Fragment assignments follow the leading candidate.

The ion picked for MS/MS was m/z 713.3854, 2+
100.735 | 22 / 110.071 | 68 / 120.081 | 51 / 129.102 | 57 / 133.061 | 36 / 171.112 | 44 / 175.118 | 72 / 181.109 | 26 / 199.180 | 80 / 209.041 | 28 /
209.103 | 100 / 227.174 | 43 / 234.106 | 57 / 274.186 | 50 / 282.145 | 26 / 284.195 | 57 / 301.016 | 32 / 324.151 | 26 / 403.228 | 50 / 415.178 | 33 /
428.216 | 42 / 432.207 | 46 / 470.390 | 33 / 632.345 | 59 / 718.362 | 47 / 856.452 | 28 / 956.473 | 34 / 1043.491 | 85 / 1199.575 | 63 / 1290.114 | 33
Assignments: y1 (175.118); y2 (274.186); y3 (403.228); y6 (718.362); y7(2+) (428.216); y8 (956.473); b2 (227.174); b3 (284.195); a2 (199.180); imm. H (110.071)
Potential peptides:
#1 LLGVSTHSLDEVR (99%)
Formula: C61H104N18O21 | Error: -4.3 ppm | Share of listed intensity explained: 38% | Bonds covered: 8 of 12 | From protein: Thiamine-phosphate synthase (thiE, A0A0K2GG85) | Position in protein: 105-117 | Taxon: Nitrospira moscoviensis | Precursor neutral mass: 1424.756 Da | Residues whose order the peaks leave open: V4-S5, S8-D10

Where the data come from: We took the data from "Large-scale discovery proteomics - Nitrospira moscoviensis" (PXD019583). This one is from Nitrospira moscoviensis. The sample: run type: fraction series; strain: M-1; genome: NZ_CP011801.1; material: cells; medium: NOB mineral salts medium with nitrite; setting: membrane bioreactor, steady state; extract: soluble protein fraction, high pH reversed-phase fractionated; fraction: high pH fraction 5. Cleavage enzyme: trypsin. Spectra from Q Exactive.